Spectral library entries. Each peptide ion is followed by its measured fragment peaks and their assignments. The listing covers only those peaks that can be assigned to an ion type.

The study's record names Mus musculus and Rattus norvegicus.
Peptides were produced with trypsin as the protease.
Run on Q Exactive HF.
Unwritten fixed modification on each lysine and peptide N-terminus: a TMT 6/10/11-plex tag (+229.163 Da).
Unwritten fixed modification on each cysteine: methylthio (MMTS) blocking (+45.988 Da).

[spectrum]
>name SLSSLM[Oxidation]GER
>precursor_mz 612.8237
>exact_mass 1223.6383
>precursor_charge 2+
112.086:3% <immonium R-NH3>
158.091:7% <y1-NH3>
175.118:17% <y1>
230.169:34% <cleaved tag>
289.205:6% <a1>
317.200:12% <b1>
344.153:2% <y3-NH3>
402.289:3% <a2>
430.283:3% <b2>
489.320:3% <a3>
517.316:6% <b3>
580.824:100% <prec-CH4SO++>
586.338:2% <b4-H2O>
603.815:2% <prec-H2O++>
604.344:6% <b4>
689.437:2% <a5>
717.430:3% <b5>
731.364:2% <y7-CH4SO>
800.468:2% <b6-CH4SO>
Confidence in the match: high

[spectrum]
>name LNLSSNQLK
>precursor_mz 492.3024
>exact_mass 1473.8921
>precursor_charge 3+
184.071:3% <internal SN-H2O>
202.080:4% <internal SN>
230.169:77% <cleaved tag>
315.257:19% <a1>
343.252:32% <b1>
376.273:100% <y1>
429.299:11% <a2>
457.294:68% <b2>
489.357:36% <y2>
542.383:13% <a3>
570.378:30% <b3>
600.389:8% <y3-NH3>
617.415:6% <y3>
629.413:3% <a4>
639.399:9% <b4-H2O>
657.410:20% <b4>
726.430:7% <b5-H2O>
744.442:9% <b5>
858.486:5% <b6>
Confidence in the match: high

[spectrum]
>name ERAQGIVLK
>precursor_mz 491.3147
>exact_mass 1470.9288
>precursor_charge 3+
112.087:8% <immonium R-NH3>
230.169:100% <cleaved tag>
258.159:7% <b2++>
331.216:5% <a1>
357.707:4% <b4++>
359.212:9% <b1>
376.273:57% <y1>
386.218:10% <b5++>
442.761:11% <b6++>
489.356:46% <y2>
498.284:13% <b2-NH3>
569.323:16% <b3-NH3>
586.349:12% <b3>
588.424:25% <y3>
697.375:13% <b4-NH3>
754.399:27% <b5-NH3>
771.431:8% <b5>
856.519:8% <a6>
867.484:3% <b6-NH3>
884.511:6% <b6>
1096.673:4% <b8>
Confidence in the match: high

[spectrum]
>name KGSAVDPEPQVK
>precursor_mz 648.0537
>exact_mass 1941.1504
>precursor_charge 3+
226.117:13% <internal PQ>
227.102:3% <internal PE>
230.169:65% <cleaved tag>
350.729:24% <y4++>
366.242:11% <b3++>
376.273:30% <y1>
401.761:13% <b4++>
451.294:11% <b5++>
463.776:2% <y6++>
475.341:16% <y2>
508.808:100% <b6++>
557.335:3% <b7++>
586.372:6% <y3-NH3>
587.424:3% <b1>
603.398:6% <y3>
621.855:25% <b8++>
642.381:3% <prec-NH3+++>
642.713:5% <prec-NH3+++ M+1>
700.452:49% <y4>
734.408:3% <b10++>
774.516:2% <a4>
802.511:3% <b4>
901.576:2% <b5>
926.547:34% <y6>
1016.606:16% <b6>
1242.704:9% <b8>
Confidence in the match: high

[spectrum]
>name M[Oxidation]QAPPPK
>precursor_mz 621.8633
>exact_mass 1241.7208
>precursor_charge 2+
230.169:40% <cleaved tag>
376.273:13% <y1>
377.203:4% <b1>
441.263:17% <b2-CH4SO>
473.326:7% <y2>
512.301:16% <b3-CH4SO>
570.379:7% <y3>
576.297:14% <b3>
589.865:100% <prec-CH4SO++>
667.429:31% <y4>
Confidence in the match: high

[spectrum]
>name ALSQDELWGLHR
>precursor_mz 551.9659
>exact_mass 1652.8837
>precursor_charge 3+
110.071:57% <immonium H>
112.086:4% <immonium R-NH3>
158.091:13% <y1-NH3>
159.091:68% <immonium W>
175.118:53% <y1>
227.065:5% <internal DE-H2O>
230.169:100% <cleaved tag>
245.075:12% <internal DE>
273.211:28% <a1>
295.149:15% <y2-NH3>
301.205:67% <b1>
312.175:5% <y2>
326.169:13% <y5-NH3++>
331.123:5% <internal SQD>
334.683:5% <y5++>
386.293:12% <a2>
414.288:42% <b2>
425.259:6% <y3>
482.280:64% <y4>
483.311:15% <b3-H2O>
501.320:27% <b3>
629.377:16% <b4>
668.358:77% <y5>
727.376:5% <b5-NH3>
744.404:61% <b5>
781.440:22% <y6>
845.450:5% <a6>
873.445:64% <b6>
986.530:27% <b7>
1025.510:10% <y8>
Confidence in the match: high